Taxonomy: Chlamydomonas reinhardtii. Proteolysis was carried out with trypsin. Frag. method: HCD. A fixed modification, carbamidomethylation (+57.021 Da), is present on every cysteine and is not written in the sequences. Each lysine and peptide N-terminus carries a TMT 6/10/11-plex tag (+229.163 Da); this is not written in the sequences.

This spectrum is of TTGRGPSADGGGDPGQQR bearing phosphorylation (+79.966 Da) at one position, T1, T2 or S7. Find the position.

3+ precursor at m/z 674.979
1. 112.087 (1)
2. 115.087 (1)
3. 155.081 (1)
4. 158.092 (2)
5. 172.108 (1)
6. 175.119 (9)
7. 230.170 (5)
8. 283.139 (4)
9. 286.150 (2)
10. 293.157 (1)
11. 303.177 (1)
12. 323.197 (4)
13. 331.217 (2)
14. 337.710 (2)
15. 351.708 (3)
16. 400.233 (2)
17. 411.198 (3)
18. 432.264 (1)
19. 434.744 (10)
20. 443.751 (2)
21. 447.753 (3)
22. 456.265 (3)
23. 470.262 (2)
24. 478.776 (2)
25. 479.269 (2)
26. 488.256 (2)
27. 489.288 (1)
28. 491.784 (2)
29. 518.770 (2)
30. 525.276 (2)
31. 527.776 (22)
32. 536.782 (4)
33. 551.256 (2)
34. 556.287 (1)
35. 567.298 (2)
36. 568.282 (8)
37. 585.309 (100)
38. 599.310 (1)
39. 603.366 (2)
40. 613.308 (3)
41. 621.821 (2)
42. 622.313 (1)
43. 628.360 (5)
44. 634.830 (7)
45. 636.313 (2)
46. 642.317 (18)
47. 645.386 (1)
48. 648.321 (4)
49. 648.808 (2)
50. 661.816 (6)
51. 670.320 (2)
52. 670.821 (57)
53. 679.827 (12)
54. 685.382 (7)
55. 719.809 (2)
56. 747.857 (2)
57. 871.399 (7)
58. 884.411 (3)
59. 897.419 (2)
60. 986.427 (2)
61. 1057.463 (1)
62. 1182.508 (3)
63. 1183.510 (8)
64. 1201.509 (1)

The modification is placed on S7, which gives TTGRGPS(+79.97)ADGGGDPGQQR. For b4^2 at 323.197, b5^2 at 351.708 and b6^2 at 400.233, S7 gives a match and placement on T2 gives none. The ion evidence from b4^2 at 323.197, b1 at 331.217 and b5^2 at 351.708 matches a modified S7 and not a modification on T1.

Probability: 99%
Marked peaks: 112.087 = immonium R-17, 155.081 = int(GP), 158.092 = y1-17, 175.119 = y1, 230.170 = cleaved tag, 283.139 = int(PGQ), 286.150 = y2-17, 293.157 = y5^2, 303.177 = y2, 323.197 = b4^2, 331.217 = b1, 351.708 = b5^2, 400.233 = b6^2, 411.198 = int(PGQQ), 432.264 = b2, 434.744 = b7-98^2, 470.262 = b8-98^2, 488.256 = y4, 489.288 = b3, 527.776 = b9-98^2, 556.287 = b10-98^2, 568.282 = y5-17, 585.309 = y5, 613.308 = b12-98^2, 628.360 = b4-17, 642.317 = prec-98^3, 645.386 = b4, 670.821 = b13-98^2, 685.382 = b5-17, 719.809 = b13^2, 747.857 = b15-98^2, 871.399 = y9, 986.427 = y10, 1057.463 = y11